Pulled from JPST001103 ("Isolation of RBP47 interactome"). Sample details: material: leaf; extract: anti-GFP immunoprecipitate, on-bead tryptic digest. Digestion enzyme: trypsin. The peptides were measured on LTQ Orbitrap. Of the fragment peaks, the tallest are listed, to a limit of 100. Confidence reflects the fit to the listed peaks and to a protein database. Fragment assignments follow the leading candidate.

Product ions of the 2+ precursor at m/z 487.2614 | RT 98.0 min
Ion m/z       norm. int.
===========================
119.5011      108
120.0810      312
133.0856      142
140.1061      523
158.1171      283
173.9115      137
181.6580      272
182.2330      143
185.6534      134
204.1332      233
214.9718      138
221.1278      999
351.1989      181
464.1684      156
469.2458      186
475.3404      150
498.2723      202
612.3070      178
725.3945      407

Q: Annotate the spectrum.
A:
- 204.1332: y2 +GK
- 351.1989: y3 +F
- 498.2723: y4 +F
- 612.3070: y5 +N
- 725.3945: y6 +I
- 221.1278: a2
- 120.0810: imm(F)

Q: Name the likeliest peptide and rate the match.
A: TFINFFGK [secure]